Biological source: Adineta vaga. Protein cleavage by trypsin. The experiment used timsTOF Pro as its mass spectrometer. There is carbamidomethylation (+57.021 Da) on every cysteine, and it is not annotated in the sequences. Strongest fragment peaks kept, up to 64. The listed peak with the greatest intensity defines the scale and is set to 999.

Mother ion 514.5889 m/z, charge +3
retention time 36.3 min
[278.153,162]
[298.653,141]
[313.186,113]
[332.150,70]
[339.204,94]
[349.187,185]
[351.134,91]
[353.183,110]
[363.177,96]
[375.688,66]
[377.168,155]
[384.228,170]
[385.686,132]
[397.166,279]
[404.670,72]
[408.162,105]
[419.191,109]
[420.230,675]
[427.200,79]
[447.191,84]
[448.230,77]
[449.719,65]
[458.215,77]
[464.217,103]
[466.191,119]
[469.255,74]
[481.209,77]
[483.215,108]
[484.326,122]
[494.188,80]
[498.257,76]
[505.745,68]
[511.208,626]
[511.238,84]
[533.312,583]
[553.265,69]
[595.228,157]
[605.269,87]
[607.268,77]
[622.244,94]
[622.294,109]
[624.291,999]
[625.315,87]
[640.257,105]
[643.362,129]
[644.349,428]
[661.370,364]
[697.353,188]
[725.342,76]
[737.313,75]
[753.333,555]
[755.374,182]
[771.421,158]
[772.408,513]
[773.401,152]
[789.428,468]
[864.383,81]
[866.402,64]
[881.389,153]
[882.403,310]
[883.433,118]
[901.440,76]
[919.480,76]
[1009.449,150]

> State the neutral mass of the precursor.
Mass (neutral) 1540.745 Da, computed as (m/z − 1.00728) × 3.

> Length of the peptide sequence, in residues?
Its length is 13 residues.

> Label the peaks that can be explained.
y2 +MK: 278.153
y3 +A: 349.187
y4 +A: 420.230
y5 +L: 533.312
y6 +Q: 661.370
y7 +Q: 789.428
b3 +MQH: 397.166
b4 +N: 511.208
b5 +L: 624.291
b6 +E: 753.333
b6++: 377.168
b7 +Q: 881.389
b8 +Q: 1009.449
y6-NH3: 644.349
y7-NH3: 772.408
y8-NH3: 901.440
y12-NH3++: 697.353
b4-NH3: 494.188
b5-NH3: 607.268
b9-NH3++: 553.265
a4: 483.215
a6: 725.342
internal QLA: 313.186

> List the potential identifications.
MQHNLEQQLAAMK
ID confidence: very high, 99%

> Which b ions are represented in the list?
b3, b4, b5, b6, b7 and b8.

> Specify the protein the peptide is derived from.
Spectrin alpha chain (EDS130_LOCUS7387, A0A813WB21, Adineta ricciae), residues 2155 to 2167 (shared; other genes: 8).

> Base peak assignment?
m/z 624.291 is labelled b5, which refers to the first 5 residues (MQHNL), charge 1+.

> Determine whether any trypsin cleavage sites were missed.
None present.